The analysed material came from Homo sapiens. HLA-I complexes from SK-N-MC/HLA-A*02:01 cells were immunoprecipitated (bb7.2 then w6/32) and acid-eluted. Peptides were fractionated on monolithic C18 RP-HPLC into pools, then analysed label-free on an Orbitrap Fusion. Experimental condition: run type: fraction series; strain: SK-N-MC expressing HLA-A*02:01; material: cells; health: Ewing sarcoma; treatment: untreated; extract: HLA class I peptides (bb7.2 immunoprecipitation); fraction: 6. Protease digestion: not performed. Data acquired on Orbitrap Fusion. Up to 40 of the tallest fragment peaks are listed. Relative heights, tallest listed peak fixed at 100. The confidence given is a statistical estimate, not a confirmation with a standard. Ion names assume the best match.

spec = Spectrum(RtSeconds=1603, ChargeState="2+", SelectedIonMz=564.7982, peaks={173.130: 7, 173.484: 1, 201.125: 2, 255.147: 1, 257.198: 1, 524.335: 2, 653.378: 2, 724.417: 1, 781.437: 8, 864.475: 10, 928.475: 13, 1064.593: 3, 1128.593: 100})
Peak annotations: [(255.147, "y2"), (524.335, "y4"), (653.378, "y5"), (724.417, "y6"), (781.437, "y7"), (928.475, "y8"), (201.125, "b2"), (864.475, "y8-CH4SO"), (173.130, "a2"), (1128.593, "precursor")]
Possible sequences:
#1 TVM[+15.9949]GAEIRHV (tentative)
#2 TVM[+15.9949]GAELRHV (doubtful)
Leucine and isoleucine cannot be told apart here.
Precursor neutral mass: 1127.582 Da